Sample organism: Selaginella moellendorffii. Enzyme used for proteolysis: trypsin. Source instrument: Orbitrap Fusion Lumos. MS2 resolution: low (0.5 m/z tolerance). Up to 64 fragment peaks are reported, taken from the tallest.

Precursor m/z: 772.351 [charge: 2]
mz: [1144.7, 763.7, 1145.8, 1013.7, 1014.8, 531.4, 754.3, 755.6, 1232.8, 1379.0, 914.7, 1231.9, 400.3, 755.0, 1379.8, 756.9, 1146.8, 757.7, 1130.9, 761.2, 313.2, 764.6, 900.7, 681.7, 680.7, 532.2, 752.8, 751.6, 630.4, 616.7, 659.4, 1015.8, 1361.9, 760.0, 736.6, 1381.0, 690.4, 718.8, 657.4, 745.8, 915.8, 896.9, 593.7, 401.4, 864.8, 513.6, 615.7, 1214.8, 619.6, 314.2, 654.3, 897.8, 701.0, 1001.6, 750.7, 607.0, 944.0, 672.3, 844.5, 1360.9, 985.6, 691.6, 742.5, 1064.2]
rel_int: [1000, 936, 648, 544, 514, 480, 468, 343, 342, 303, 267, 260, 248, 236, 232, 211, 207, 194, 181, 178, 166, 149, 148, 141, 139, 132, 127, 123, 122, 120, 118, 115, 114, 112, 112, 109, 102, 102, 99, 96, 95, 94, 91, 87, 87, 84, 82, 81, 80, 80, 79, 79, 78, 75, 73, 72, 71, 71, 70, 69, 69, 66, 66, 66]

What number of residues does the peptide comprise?
Number of residues: 13.

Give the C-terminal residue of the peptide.
That is methionine (M).

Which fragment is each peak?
{"313.2": "y2", "400.3": "y3", "401.4": "y3 M+1", "531.4": "y4", "532.2": "y4 M+1", "616.7": "b11(2+)", "630.4": "y5", "763.7": "p-H2O(2+)", "914.7": "b8", "915.8": "b8 M+1", "985.6": "a9", "1001.6": "y8", "1013.7": "b9", "1144.7": "b10", "1145.8": "b10 M+1", "1214.8": "b11-NH3", "1231.9": "b11", "1360.9": "b12-H2O", "1361.9": "b12-NH3", "1379.0": "b12", "1379.8": "b12 M+1"}

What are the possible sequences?
DINSLHSFVMSFM[Oxidation], very high, 99%

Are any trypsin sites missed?
No, none.

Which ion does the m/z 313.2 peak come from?
At m/z 313.2: y2, corresponding to the last 2 residues (FM), charge 1+.

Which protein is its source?
Thioredoxin domain-containing protein (SELMODRAFT_167572, D8R339), residues 450 to 462; number of other genes with the same peptide: 1.

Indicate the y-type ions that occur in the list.
y2, y3, y4, y5 and y8.